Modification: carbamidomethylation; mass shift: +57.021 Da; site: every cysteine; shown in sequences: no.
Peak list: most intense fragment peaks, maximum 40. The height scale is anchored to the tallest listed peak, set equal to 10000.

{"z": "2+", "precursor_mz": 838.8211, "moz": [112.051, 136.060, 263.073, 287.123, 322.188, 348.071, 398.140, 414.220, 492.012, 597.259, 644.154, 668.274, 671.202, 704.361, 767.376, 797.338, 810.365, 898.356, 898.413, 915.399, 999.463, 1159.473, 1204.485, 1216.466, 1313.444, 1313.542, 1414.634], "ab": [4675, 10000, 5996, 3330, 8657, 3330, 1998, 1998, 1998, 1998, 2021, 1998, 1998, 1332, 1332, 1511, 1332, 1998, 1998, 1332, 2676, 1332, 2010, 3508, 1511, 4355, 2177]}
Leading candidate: DM[Oxidation]TPGCTTEACDFR [99%]
Molecular formula: C65H101N19O27S3
Theoretical neutral mass: 1675.6276 Da
Mass error: +0.0 ppm
Cleavages seen: 9 of 13
From protein: Peroxiredoxin Bcp (ygaF, Q796Y8)
Residues: 40-53
Species: Bacillus subtilis
Neutral mass: 1675.628 Da
Residues whose order the peaks leave open: D1-M2, C6-T7, C11-D12, F13-R14
Peaks accounted for:
263.073 b2
322.188 y2
597.259 y4
668.274 y5
797.338 y6
898.356 y7
1159.473 y9
1216.466 y10
1313.542 y11

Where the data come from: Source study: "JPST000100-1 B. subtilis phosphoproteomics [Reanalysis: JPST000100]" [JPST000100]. The specimen is from Bacillus subtilis. The sample: extract: phosphopeptide enrichment. For digestion, trypsin was used. Tandem mass spectra were obtained on TripleTOF 5600.